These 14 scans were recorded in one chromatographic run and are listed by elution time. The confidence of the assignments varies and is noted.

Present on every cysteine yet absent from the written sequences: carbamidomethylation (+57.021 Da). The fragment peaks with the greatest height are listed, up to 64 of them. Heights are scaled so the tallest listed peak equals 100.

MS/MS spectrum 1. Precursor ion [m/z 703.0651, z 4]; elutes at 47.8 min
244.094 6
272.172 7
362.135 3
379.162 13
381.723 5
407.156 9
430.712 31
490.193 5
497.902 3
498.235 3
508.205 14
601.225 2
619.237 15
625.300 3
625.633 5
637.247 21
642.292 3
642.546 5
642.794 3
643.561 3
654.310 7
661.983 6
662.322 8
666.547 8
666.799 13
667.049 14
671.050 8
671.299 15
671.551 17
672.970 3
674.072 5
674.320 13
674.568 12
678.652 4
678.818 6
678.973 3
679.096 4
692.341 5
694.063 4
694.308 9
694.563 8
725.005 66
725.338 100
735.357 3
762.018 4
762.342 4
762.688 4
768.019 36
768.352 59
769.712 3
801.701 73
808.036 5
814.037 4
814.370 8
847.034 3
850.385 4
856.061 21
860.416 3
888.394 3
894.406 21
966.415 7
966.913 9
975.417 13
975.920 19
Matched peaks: b3 = 244.094, y2 = 272.172, a4 = 379.162, y7-H3PO4²⁺ = 381.723, b4 = 407.156, y7²⁺ = 430.712, b5-H2O = 490.193, y14³⁺ = 497.902, y14³⁺ iso1 = 498.235, b5 = 508.205, b6-H2O = 619.237, y17³⁺ = 625.300, y17³⁺ iso1 = 625.633, b6 = 637.247, y23⁴⁺ = 642.292, y23⁴⁺ iso1 = 642.546, y23⁴⁺ iso2 = 642.794, y18³⁺ = 654.310, y24⁴⁺ = 671.050, y24⁴⁺ iso1 = 671.299, y24⁴⁺ iso2 = 671.551, y5-H2O = 674.320, y20³⁺ = 725.005, y20³⁺ iso1 = 725.338, y21³⁺ = 768.019, y21³⁺ iso1 = 768.352, y22³⁺ = 801.701, y23³⁺ = 856.061, y7 = 860.416, y24³⁺ = 894.406, b19-H2O²⁺ = 966.415, b19-NH3²⁺ = 966.913, b19²⁺ = 975.417, b19²⁺ iso1 = 975.920
Possible identities:
  GADYTEPDSPREPPGGAHDPAPRS(+79.97)PR (0.85)

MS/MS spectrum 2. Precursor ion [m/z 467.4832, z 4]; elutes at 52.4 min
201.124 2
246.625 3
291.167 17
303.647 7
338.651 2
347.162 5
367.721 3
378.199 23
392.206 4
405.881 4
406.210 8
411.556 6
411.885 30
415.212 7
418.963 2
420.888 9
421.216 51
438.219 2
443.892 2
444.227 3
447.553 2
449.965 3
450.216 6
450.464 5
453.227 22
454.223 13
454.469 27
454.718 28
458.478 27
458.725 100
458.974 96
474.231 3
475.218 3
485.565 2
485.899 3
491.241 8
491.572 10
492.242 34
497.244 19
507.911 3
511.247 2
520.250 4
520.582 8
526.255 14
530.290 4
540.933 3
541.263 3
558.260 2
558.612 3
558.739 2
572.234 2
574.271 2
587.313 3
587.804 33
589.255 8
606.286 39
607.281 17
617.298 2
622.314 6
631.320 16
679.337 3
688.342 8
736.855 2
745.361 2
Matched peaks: a2 = 201.124, y5²⁺ = 246.625, y3 = 291.167, y6²⁺ = 303.647, y7-NH3²⁺ = 338.651, y7²⁺ = 347.162, b6²⁺ = 367.721, y4 = 378.199, b11³⁺ = 392.206, b12³⁺ = 421.216, y5-H2O = 474.231, y5-NH3 = 475.218, y5 = 492.242, b14³⁺ = 497.244, b15³⁺ = 526.255, b10²⁺ = 530.290, b17³⁺ = 574.271, b11²⁺ = 587.804, y6-NH3 = 589.255, y6 = 606.286, b12-H2O²⁺ = 622.314, b12²⁺ = 631.320, b13-H2O²⁺ = 679.337, b13²⁺ = 688.342, b14-NH3²⁺ = 736.855, b14²⁺ = 745.361
Possible identities:
  DLVHRLPGGNN(+0.98)SNNSGSK (0.70)
  DLVHRLPGGN(+0.98)NSNNSGSK (0.15)
Same sequence; the site is what is uncertain.

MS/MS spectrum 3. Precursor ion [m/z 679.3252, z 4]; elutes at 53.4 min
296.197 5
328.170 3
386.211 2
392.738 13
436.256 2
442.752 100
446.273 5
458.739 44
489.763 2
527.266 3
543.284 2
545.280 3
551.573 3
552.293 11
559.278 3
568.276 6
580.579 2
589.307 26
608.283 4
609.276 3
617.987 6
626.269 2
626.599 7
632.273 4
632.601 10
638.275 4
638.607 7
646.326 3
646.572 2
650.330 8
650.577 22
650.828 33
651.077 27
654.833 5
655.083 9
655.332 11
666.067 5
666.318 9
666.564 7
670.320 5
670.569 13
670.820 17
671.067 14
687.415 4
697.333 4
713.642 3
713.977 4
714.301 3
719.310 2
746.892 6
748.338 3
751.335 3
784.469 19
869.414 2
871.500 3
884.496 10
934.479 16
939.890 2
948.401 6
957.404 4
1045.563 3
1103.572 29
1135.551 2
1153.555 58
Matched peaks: y8²⁺ = 392.738, y9²⁺ = 436.256, y4 = 446.273, b5-NH3 = 608.283, y19³⁺ = 617.987, p-H3PO4⁴⁺ = 654.833, p-H3PO4⁴⁺ iso1 = 655.083, p-H3PO4⁴⁺ iso2 = 655.332, y7 = 687.415, y21³⁺ = 697.333, b21³⁺ = 719.310, y8 = 784.469, y9 = 871.500, b18-NH3²⁺ = 957.404, y11 = 1045.563
Possible identities:
  QPQRDAS(+79.97)PGRGSHSQSSSPGALTLGR (0.50)
  QPQRDASPGRGSHS(+79.97)QSSSPGALTLGR (0.10)
  QPQRDASPGRGS(+79.97)HSQSSSPGALTLGR (0.10)
Same sequence; the site is what is uncertain.

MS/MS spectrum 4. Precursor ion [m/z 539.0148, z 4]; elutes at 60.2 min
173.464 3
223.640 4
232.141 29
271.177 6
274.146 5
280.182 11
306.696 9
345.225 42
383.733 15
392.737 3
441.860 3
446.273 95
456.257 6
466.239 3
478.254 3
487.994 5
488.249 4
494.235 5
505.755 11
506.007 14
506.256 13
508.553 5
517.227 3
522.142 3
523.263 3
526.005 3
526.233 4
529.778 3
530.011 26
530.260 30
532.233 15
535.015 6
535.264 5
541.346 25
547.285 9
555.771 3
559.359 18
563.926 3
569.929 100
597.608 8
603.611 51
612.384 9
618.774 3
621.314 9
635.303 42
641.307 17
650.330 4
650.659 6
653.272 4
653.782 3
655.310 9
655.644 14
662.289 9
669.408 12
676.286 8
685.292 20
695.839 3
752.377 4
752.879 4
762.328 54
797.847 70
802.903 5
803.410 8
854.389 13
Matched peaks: y4²⁺ = 223.640, y2 = 232.141, y5-H2O²⁺ = 271.177, y5²⁺ = 280.182, y6-H2O²⁺ = 306.696, y3 = 345.225, y8-H2O²⁺ = 383.733, y8²⁺ = 392.737, y4 = 446.273, b16³⁺ = 508.553, b17³⁺ = 532.233, y5-H2O = 541.346, y5 = 559.359, b18³⁺ = 569.929, b19³⁺ = 603.611, y6-H2O = 612.384, b7 = 641.307, y7-H2O = 669.408, b14-H2O²⁺ = 676.286, b14²⁺ = 685.292, b16²⁺ = 762.328, b17²⁺ = 797.847, b18²⁺ = 854.389
Possible identities:
  DASPGRGS(+27.99)HSQSSSPGALTLGR (0.05)
  DASPGRGSHSQS(+27.99)SSPGALTLGR (0.05)
  DASPGRGSHSQSS(+27.99)SPGALTLGR (0.05)
  DASPGRGSHSQSSS(+27.99)PGALTLGR (0.05)
Same sequence; the site is what is uncertain.

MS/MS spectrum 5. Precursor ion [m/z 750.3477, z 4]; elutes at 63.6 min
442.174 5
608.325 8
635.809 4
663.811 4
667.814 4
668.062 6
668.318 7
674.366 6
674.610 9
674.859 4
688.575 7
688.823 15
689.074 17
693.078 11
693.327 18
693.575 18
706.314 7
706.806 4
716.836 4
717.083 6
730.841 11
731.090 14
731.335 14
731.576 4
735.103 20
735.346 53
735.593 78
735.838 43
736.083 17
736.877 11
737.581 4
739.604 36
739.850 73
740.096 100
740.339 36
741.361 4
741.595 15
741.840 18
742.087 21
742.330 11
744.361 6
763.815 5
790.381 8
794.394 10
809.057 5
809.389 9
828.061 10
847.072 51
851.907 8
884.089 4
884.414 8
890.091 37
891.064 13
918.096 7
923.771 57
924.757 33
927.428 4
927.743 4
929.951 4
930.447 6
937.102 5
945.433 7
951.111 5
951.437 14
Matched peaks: b3-H2O = 442.174, y11²⁺ = 608.325, y25⁴⁺ = 667.814, y25⁴⁺ iso1 = 668.062, y25⁴⁺ iso2 = 668.318, y26⁴⁺ = 693.078, y26⁴⁺ iso1 = 693.327, y26⁴⁺ iso2 = 693.575, b13²⁺ = 706.314, y13²⁺ = 736.877, y20³⁺ = 744.361, b14²⁺ = 763.815, y14²⁺ = 794.394, y22³⁺ = 809.057, y22³⁺ iso1 = 809.389, y23³⁺ = 828.061, y24³⁺ = 847.072, y15²⁺ = 851.907, y25³⁺ = 890.091, y26³⁺ = 923.771, y17²⁺ = 929.951, y17²⁺ iso1 = 930.447, b26³⁺ = 951.437
Possible identities:
  (+43.01)-WTEGGGHSREGVDDQESLRPSNQQASK (0.30)

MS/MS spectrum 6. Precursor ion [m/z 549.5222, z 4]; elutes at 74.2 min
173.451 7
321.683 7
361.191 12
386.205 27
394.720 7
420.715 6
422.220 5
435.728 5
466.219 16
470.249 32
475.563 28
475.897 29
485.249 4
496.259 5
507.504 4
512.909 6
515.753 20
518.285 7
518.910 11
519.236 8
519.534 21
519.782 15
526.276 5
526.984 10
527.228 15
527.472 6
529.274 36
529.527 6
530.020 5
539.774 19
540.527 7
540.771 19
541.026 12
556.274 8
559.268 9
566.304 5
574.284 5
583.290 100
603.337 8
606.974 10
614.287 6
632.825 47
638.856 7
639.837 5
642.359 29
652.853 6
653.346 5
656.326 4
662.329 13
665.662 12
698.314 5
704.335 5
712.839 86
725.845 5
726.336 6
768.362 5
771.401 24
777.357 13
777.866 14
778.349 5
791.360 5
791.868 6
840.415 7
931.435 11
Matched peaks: b5²⁺ = 321.683, b6²⁺ = 386.205, y12³⁺ = 422.220, b7²⁺ = 466.219, y13³⁺ = 475.563, y13³⁺ iso1 = 475.897, y9²⁺ = 496.259, b8²⁺ = 515.753, b4 = 529.274, y10²⁺ = 539.774, y15³⁺ = 556.274, b9²⁺ = 559.268, y11-H2O²⁺ = 574.284, y11²⁺ = 583.290, y12²⁺ = 632.825, b5 = 642.359, y13²⁺ = 712.839, y14-H2O²⁺ = 768.362, b6 = 771.401, y14²⁺ = 777.357, y14²⁺ iso1 = 777.866, b7 = 931.435
Possible identities:
  (+43.01)-RVTELECVSSQANAVHSHK (0.30)

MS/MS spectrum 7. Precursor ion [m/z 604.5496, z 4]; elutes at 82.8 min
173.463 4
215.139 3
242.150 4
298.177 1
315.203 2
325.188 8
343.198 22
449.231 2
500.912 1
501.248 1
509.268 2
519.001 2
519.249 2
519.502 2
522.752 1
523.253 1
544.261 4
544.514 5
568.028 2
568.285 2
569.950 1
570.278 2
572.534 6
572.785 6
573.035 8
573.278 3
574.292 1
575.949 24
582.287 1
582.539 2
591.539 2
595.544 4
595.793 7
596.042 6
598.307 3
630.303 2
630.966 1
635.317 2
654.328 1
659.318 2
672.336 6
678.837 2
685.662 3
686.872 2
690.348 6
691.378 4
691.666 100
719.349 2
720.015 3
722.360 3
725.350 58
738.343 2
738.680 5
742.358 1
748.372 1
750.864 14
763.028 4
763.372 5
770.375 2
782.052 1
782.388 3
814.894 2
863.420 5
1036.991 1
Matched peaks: internal-IT = 215.139, b3 = 242.150, a4 = 315.203, b4-H2O = 325.188, b4 = 343.198, y13³⁺ = 500.912, y13³⁺ iso1 = 501.248, b6-H2O = 509.268, y19⁴⁺ = 544.261, y19⁴⁺ iso1 = 544.514, y20⁴⁺ = 572.534, y20⁴⁺ iso1 = 572.785, y20⁴⁺ iso2 = 573.035, y15³⁺ = 575.949, y16³⁺ = 630.303, y10²⁺ = 635.317, y17³⁺ = 659.318, b7-H2O = 672.336, y11²⁺ = 678.837, b7 = 690.348, y18³⁺ = 691.666, y12²⁺ = 722.360, y19³⁺ = 725.350, y13-NH3²⁺ = 742.358, y13²⁺ = 750.864, y21³⁺ = 782.052, y21³⁺ iso1 = 782.388, y14²⁺ = 814.894, y15²⁺ = 863.420, y18²⁺ = 1036.991
Possible identities:
  AGITPSYPQGSSWEHVSNN(+0.98)VRK (0.45)
  AGITPSYPQGSSWEHVSN(+0.98)NVRK (0.40)
Same sequence; the site is what is uncertain.

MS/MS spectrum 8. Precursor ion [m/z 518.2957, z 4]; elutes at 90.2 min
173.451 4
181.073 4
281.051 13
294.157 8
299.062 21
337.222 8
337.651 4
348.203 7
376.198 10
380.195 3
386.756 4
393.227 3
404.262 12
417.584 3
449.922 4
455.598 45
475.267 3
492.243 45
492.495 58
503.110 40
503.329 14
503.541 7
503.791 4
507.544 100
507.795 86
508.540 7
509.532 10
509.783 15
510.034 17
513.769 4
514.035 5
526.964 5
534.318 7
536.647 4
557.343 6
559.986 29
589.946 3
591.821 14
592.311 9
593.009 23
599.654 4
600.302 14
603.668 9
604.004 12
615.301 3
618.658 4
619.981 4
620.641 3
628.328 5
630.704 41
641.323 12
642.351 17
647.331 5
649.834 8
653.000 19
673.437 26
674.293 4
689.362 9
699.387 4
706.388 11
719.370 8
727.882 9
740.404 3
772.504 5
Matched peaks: b1 = 181.073, b2 = 294.157, y6²⁺ = 337.222, y7²⁺ = 386.756, b3 = 393.227, y3 = 404.262, y11³⁺ = 417.584, y12³⁺ = 455.598, y4 = 503.329, p-NH3⁴⁺ = 514.035, y14³⁺ = 526.964, y10²⁺ = 557.343, y15³⁺ = 559.986, y16³⁺ = 593.009, b10²⁺ = 600.302, y17³⁺ = 630.704, b11-NH3²⁺ = 641.323, b11²⁺ = 649.834, y6 = 673.437, b6 = 706.388, b13-NH3²⁺ = 719.370, b13²⁺ = 727.882, y13²⁺ = 740.404, y7 = 772.504
Possible identities:
  (+43.01)-HLVVVDNHNQVVGLVTRK (0.85)

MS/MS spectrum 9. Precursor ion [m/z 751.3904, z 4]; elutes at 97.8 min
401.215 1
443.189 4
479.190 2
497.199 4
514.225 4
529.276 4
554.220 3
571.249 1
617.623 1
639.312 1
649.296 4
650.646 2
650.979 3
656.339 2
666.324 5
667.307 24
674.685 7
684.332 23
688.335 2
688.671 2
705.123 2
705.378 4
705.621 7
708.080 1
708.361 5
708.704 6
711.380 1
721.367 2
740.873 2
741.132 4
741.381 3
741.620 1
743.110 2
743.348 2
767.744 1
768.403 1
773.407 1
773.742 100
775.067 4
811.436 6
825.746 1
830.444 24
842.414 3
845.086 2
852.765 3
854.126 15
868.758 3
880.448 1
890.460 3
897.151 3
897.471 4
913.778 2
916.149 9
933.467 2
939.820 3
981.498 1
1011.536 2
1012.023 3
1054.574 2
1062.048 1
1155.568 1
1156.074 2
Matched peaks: b5 = 443.189, b6-NH3 = 497.199, b6 = 514.225, b7-NH3 = 554.220, b7 = 571.249, a8 = 656.339, b8-H2O = 666.324, b8-NH3 = 667.307, y21³⁺ = 674.685, b8 = 684.332, y30⁴⁺ = 705.123, y30⁴⁺ iso1 = 705.378, y22³⁺ = 708.361, y23³⁺ = 741.381, y24³⁺ = 773.742, y25³⁺ = 811.436, y26³⁺ = 830.444, y27³⁺ = 854.126, b10 = 880.448, y28³⁺ = 897.151, y29³⁺ = 916.149, y30³⁺ = 939.820, b11 = 981.498, y21²⁺ = 1011.536, y22²⁺ = 1062.048
Possible identities:
  NAAGEAGLPVTPGSGPWGSAASLGR(+14.02)GRPGGQR (0.15)
  NAAGEAGLPVTPGSGPWGSAASLGRGR(+14.02)PGGQR (0.15)
Same sequence; the site is what is uncertain.

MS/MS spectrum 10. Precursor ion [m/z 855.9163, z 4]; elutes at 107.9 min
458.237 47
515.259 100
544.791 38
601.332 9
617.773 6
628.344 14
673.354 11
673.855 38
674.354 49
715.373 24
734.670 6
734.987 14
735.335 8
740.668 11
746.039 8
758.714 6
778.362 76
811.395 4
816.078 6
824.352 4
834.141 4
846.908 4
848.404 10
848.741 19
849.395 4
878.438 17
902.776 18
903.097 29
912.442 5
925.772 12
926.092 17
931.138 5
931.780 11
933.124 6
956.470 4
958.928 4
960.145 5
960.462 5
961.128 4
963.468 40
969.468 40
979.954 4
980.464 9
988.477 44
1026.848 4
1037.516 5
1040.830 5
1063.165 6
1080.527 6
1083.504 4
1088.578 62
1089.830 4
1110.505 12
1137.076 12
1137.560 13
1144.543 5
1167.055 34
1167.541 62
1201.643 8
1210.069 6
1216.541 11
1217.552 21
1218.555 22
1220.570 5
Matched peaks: y4 = 458.237, y5 = 515.259, y10²⁺ = 544.791, y11²⁺ = 601.332, y6 = 628.344, y7 = 715.373, b22³⁺ = 740.668, b23³⁺ = 778.362, b25³⁺ = 848.404, b25³⁺ iso1 = 848.741, y8 = 878.438, b27³⁺ = 931.780, b11-H3PO4 = 963.468, b28³⁺ = 969.468, b29³⁺ = 988.477, y10 = 1088.578, b22²⁺ = 1110.505
Possible identities:
  KAS(+79.97)NPAGSGPNHHAPQLSSDSVLPLYSLGPGER (0.50)
  KASNPAGS(+79.97)GPNHHAPQLSSDSVLPLYSLGPGER (0.25)
Same sequence; the site is what is uncertain.

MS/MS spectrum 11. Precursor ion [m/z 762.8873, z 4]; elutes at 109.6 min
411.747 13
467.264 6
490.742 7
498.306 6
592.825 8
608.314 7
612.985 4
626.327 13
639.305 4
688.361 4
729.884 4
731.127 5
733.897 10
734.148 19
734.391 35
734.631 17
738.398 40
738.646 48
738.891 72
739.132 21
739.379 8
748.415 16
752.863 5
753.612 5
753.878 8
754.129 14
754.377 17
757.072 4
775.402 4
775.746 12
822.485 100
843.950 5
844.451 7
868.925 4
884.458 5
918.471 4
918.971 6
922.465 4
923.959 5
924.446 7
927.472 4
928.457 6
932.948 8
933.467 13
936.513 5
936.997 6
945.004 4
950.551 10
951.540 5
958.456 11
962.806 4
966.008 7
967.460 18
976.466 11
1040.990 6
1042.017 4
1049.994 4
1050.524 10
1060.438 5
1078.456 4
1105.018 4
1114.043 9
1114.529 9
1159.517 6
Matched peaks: y7²⁺ = 411.747, y8-NH3²⁺ = 467.264, b9-H3PO4²⁺ = 490.742, y4 = 498.306, y10²⁺ = 592.825, b6-H3PO4 = 626.327, p-H3PO4⁴⁺ = 738.398, p-H3PO4⁴⁺ iso1 = 738.646, p-H3PO4⁴⁺ iso2 = 738.891, y20³⁺ = 775.746, y7 = 822.485, y14²⁺ = 843.950, y14²⁺ iso1 = 844.451, b16-NH3²⁺ = 924.446, b17-H3PO4²⁺ = 927.472, b16²⁺ = 932.948, y16²⁺ = 936.513, y8 = 950.551, b17-H2O²⁺ = 967.460, b17²⁺ = 976.466, b18-H2O²⁺ = 1040.990, b18²⁺ = 1049.994, b9-H2O = 1060.438, b9 = 1078.456, b19-H2O²⁺ = 1105.018, b19²⁺ = 1114.043, b10-H2O = 1159.517
Possible identities:
  ERLSAS(+79.97)PQEVGKPYLESFQPNLHITK (0.60)
  ERLS(+79.97)ASPQEVGKPYLESFQPNLHITK (0.20)
Same sequence; the site is what is uncertain.

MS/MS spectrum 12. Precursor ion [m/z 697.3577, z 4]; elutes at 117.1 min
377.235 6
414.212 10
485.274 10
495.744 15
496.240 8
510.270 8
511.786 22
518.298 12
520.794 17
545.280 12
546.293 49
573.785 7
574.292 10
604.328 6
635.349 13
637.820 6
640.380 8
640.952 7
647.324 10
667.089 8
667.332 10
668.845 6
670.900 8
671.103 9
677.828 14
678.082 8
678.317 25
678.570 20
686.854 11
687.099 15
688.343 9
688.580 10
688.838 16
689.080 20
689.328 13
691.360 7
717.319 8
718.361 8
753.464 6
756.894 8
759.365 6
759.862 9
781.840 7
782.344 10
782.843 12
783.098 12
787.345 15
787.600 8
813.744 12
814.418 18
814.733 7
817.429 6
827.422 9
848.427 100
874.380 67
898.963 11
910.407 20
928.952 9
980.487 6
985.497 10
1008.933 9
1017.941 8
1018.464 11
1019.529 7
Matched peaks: b6²⁺ = 414.212, b7²⁺ = 495.744, y4 = 510.270, b8²⁺ = 545.280, b9²⁺ = 573.785, y11²⁺ = 635.349, b10²⁺ = 637.820, y5 = 647.324, y12-NH3²⁺ = 691.360, y6 = 718.361, y13²⁺ = 756.894, b12²⁺ = 759.365, b12²⁺ iso1 = 759.862, y7 = 817.429, b6 = 827.422, y16²⁺ = 898.963, b15²⁺ = 928.952, y17²⁺ = 980.487, b16²⁺ = 985.497
Possible identities:
  (+43.01)-YVDRIHYVGQNEPELLVAHAYTR (0.30)

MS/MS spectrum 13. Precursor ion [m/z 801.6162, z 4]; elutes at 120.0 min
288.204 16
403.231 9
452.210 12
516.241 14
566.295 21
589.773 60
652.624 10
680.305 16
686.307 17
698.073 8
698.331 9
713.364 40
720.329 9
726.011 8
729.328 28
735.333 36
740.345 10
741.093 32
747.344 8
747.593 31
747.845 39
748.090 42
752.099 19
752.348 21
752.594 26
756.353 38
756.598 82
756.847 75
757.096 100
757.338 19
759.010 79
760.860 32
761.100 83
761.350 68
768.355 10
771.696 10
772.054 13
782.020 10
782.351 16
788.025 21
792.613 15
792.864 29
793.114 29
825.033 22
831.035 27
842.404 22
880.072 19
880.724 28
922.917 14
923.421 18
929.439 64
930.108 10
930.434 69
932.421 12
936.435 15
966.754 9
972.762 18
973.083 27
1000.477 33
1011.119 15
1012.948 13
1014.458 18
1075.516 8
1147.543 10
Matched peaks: none
Possible identities: no reliable match

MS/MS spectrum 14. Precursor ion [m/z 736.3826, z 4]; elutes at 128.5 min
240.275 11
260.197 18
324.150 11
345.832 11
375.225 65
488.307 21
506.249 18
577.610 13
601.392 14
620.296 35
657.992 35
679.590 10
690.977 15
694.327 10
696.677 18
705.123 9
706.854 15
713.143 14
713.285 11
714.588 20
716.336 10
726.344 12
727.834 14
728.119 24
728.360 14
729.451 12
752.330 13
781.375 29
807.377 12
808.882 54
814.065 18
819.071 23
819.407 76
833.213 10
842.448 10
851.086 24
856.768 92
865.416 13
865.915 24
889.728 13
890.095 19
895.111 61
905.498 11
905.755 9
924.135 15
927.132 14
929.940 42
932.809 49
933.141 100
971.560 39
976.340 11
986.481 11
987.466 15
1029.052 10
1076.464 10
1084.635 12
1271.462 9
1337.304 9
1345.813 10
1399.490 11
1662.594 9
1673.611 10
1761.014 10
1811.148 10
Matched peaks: y2 = 260.197, y3 = 375.225, y4 = 488.307, y5 = 601.392, b18³⁺ = 620.296, b19³⁺ = 657.992, y6 = 729.451, b15²⁺ = 752.330, b22³⁺ = 781.375, b16²⁺ = 808.882, b23³⁺ = 819.071, b24³⁺ = 856.768, b17²⁺ = 865.416, b17²⁺ iso1 = 865.915, b25³⁺ = 895.111, b18²⁺ = 929.940, b26³⁺ = 932.809, b26³⁺ iso1 = 933.141, y8 = 971.560, b19²⁺ = 986.481, y9 = 1084.635
Possible identities:
  NPPSARN(+0.98)GGHEADAQILELNQQLLDLK (0.50)
  N(+0.98)PPSARNGGHEADAQILELNQQLLDLK (0.30)
Same sequence; the site is what is uncertain.

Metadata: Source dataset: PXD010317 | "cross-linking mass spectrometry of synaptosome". Material from Mus musculus was analysed. Synaptosomes/microsomes isolated by sucrose-gradient centrifugation, cross-linked with 1 mM DSSO, reduced, alkylated, Lys-C/trypsin digested, SCX fractionated; C18 reversed-phase LC on Orbitrap with CID-MS2-MS3-ETD-MS2 acquisition. The sample: run type: fraction series; strain: C57BL/6; material: cerebellum; extract: synaptosome fraction; treatment: DSSO cross-linking; fraction: SCX fraction 18. The enzyme used for digestion was trypsin. Instrument used: LTQ Orbitrap Elite. Fragmentation used: CID.